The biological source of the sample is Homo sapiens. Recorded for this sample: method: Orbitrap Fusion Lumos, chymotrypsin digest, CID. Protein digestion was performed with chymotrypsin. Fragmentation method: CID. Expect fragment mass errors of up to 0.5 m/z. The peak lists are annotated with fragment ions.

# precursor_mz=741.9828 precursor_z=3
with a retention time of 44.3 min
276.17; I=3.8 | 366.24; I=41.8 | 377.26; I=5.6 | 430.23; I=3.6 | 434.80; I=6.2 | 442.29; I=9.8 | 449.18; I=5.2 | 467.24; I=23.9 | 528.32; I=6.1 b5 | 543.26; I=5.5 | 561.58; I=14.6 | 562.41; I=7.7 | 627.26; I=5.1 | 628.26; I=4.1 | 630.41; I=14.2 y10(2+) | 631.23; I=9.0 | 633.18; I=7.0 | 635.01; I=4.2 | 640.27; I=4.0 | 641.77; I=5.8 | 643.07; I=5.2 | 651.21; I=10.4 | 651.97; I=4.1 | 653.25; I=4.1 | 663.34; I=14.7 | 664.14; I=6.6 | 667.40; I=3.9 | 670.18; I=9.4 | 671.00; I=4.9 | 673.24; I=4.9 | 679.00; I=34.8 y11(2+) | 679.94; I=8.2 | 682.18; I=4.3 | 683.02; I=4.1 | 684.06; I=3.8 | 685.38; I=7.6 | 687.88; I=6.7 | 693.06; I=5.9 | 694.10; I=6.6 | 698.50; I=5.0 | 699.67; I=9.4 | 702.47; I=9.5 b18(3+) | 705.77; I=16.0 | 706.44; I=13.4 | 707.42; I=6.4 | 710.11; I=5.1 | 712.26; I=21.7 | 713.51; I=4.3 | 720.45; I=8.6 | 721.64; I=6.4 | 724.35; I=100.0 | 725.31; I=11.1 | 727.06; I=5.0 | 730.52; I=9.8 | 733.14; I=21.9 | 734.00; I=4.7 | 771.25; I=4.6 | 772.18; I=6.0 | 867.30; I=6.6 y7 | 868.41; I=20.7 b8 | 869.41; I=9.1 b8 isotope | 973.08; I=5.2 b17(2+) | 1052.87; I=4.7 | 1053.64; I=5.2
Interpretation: GNLRSPGWPDNYDNDKDC[+57.0215]T
Reliability: good
Molecular formula: C92H134N28O35S | Precursor mass error: -1.0 ppm | Backbone bonds with an ion: 6 of 18 | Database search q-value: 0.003 | Protein match: Cubilin (CUBN, O60494) | Cleavage: one end was not made by the enzyme | Order taken from the database: G1-S5, P6-W8, D10-Y12, D13-D17